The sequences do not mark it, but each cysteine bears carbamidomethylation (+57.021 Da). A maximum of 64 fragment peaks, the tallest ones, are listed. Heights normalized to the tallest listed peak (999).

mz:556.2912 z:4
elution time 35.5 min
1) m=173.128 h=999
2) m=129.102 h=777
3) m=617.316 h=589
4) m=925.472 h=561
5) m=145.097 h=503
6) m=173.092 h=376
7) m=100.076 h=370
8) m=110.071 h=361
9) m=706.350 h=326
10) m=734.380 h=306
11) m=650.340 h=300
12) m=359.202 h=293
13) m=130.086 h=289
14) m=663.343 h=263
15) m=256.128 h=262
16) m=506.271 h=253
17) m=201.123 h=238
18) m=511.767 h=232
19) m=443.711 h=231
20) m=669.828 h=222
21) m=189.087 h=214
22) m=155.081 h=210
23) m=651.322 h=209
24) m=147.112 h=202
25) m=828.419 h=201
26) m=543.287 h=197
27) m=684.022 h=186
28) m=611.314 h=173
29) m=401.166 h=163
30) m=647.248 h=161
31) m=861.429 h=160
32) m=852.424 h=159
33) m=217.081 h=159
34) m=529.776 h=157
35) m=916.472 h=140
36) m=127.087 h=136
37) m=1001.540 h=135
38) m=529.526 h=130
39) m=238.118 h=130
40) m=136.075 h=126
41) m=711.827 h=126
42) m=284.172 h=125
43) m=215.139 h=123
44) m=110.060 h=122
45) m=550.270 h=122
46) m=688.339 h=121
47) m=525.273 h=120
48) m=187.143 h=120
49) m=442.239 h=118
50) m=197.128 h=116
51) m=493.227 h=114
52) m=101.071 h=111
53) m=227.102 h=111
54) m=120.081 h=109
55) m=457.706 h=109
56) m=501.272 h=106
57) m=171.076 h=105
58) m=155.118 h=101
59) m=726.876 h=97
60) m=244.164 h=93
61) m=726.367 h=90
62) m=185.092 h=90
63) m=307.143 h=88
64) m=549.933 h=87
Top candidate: ATTVGAVDRLTDTSKYTGTHK
Confidence in the match: 0.99
Chemical formula: C94H156N28O34; Theoretical neutral mass: 2221.1339 Da; Share of listed intensity explained: 62%; Protein's organism: Homo sapiens; Order taken from the database: A1-T2, G5-D12, T13-K15, G18-T19
Assigned peaks: 110.07 -> imm. H, 129.10 -> y1-H2O, 130.09 -> y1-NH3, 136.08 -> imm. Y, 145.10 -> a2, 147.11 -> y1, 155.08 -> b2-H2O, 171.08 -> internal-TS-H2O, 173.09 -> b2, 173.13 -> internal-TV-CO, 187.14 -> internal-LT-CO, 189.09 -> internal-TS, 197.13 -> internal-LT-H2O, 201.12 -> internal-TV, 215.14 -> internal-LT, 217.08 -> internal-TD, 256.13 -> b3-H2O, 284.17 -> y2, 442.24 -> y4, 506.27 -> b15+++, 511.77 -> y9++, 525.27 -> y5-H2O, 543.29 -> y5, 617.32 -> y17+++, 650.34 -> y18+++, 684.02 -> y19+++, 688.34 -> y6-H2O, 706.35 -> y6, 916.47 -> y17-H2O++, 925.47 -> y17++

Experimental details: The biological source of the sample is Homo sapiens. The sample: material: ejaculated spermatozoa. Digestion: trypsin. Spectra were acquired by HCD fragmentation.